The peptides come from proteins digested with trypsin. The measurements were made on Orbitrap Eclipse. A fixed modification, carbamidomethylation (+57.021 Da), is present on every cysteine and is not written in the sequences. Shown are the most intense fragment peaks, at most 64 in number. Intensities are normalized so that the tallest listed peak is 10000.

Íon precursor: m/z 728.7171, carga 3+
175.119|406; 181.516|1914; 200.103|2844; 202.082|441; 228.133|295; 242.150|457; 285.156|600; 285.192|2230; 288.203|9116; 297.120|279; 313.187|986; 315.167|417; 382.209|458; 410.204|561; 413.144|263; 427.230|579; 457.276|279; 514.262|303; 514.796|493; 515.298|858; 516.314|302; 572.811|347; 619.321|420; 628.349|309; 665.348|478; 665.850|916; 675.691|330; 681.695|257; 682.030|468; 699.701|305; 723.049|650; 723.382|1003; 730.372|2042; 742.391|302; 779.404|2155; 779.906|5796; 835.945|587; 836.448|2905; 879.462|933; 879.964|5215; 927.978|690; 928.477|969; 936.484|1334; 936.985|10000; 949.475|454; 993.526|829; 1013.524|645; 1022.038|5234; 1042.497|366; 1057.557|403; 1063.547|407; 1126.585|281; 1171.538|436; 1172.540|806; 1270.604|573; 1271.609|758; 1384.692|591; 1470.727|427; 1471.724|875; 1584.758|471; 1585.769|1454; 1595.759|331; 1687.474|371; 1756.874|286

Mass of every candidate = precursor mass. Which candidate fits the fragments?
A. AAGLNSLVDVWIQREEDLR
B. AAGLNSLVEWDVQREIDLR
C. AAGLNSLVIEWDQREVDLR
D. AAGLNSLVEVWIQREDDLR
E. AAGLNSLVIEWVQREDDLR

B, AAGLNSLVEWDVQREIDLR.

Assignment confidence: confident, 99%
Ions assigned:
- 175.119: y1
- 200.103: b3
- 242.150: int(AGL)
- 285.156: int(GLN)
- 285.192: a4
- 288.203: y2
- 313.187: b4
- 315.167: int(LNS)
- 410.204: b5-17
- 427.230: b5
- 514.262: b6
- 514.796: y8^2+
- 516.314: y4
- 665.348: y10^2+
- 723.049: prec-17^3+
- 723.382: prec-17^3+ isotope
- 779.404: y12^2+
- 835.945: y13^2+
- 879.462: y14^2+
- 927.978: y15-17^2+
- 928.477: y15-17^2+ isotope
- 936.484: y15^2+
- 1126.585: y9-17